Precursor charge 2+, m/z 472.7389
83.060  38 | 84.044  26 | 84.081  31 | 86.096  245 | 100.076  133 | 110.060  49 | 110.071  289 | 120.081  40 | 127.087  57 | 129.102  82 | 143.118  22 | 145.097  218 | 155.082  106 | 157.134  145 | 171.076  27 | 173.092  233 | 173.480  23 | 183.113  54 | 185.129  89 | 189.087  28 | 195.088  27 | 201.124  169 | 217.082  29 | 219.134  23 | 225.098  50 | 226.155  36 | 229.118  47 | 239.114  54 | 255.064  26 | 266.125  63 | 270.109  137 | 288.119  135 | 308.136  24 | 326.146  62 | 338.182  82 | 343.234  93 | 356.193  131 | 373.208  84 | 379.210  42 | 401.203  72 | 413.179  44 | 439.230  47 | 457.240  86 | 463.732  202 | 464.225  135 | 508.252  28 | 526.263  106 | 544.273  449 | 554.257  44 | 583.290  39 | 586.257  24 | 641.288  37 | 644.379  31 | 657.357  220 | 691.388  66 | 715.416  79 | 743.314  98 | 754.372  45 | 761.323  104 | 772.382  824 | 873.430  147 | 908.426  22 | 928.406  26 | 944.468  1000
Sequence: ATDISTHSL (very strong)
Modified residues: none; Formula: C39H65N11O16; Calculated mass: 943.4611 Da; Precursor mass error: +2.3 ppm; Intensity explained: 77%; Cleavages seen: 7 of 8; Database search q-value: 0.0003; From protein: Dual E2 ubiquitin-conjugating enzyme/E3 ubiquitin-protein ligase BIRC6 (BIRC6, Q9NR09); Location: 1834-1842; Species: Homo sapiens
Fragment annotation: {"219.134": "y2", "356.193": "y3", "457.240": "y4", "544.273": "y5", "657.357": "y6", "772.382": "y7", "873.430": "y8", "173.092": "b2", "288.119": "b3", "401.203": "b4", "201.124": "y2-18", "338.182": "y3-18", "439.230": "y4-18", "526.263": "y5-18", "754.372": "y7-18", "155.082": "b2-18", "270.109": "b3-18", "145.097": "a2", "373.208": "a4", "463.732": "p-18^2", "464.225": "p-17^2", "944.468": "p", "171.076": "internal ST-18", "189.087": "internal ST", "217.082": "internal TD", "225.098": "internal HS", "229.118": "internal DI", "239.114": "internal TH", "308.136": "internal STH-18", "326.146": "internal STH", "413.179": "internal STHS", "86.096": "L/I immonium", "110.071": "H immonium"}

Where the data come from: Source organism: Homo sapiens. Recorded for this sample: run type: fraction series; strain: SK-N-MC expressing HLA-A*02:01; material: cells; health: Ewing sarcoma; treatment: untreated; extract: HLA class I peptides (bb7.2 immunoprecipitation); fraction: 3. No enzymatic digestion preceded the measurement of these peptides. Run on Orbitrap Fusion.